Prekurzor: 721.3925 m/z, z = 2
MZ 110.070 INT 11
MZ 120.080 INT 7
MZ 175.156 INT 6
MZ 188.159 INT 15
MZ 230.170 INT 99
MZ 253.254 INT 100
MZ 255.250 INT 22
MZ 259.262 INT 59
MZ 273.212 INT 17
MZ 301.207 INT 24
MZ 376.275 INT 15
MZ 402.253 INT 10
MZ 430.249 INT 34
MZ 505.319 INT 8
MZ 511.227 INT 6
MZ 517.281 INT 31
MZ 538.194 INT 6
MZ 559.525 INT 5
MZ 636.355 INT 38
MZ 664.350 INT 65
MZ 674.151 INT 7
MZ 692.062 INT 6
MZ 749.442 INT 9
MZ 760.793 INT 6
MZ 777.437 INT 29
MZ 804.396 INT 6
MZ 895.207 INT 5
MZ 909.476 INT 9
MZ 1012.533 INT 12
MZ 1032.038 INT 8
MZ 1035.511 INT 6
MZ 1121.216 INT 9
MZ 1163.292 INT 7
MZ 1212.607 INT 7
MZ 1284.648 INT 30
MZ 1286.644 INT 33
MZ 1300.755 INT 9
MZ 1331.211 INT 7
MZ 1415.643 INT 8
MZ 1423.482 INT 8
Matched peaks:
* 376.275 = y_1
* 505.319 = y_2
* 1012.533 = y_6
* 301.207 = b_1
* 430.249 = b_2
* 517.281 = b_3
* 664.350 = b_4
* 777.437 = b_5
* 273.212 = a_1
* 402.253 = a_2
* 636.355 = a_4
* 749.442 = a_5
* 120.080 = F immonium
* 230.170 = intact tag
Likeliest peptide: [TMT6plex]-AESFIC[Carbamidomethyl]EK[TMT6plex] [99%]
Modifications: a TMT 6/10/11-plex tag on the N-terminus, carbamidomethylation on C6 and a TMT 6/10/11-plex tag on K8
Chemical formula: C58[13C]8H106N12[15N]2O19S
Theoretical neutral mass: 1440.7688 Da
Bond coverage: 7 of 7
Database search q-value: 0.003
Taxon: Mytilus galloprovincialis
Precursor neutral mass: 1440.770 Da
Peptide ends: one end was not made by the enzyme

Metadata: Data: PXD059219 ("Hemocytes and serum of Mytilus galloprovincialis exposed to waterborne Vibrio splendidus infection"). Organism of origin: Mytilus galloprovincialis. enzyme=trypsin. What were the spectra measured on? LTQ Orbitrap Elite.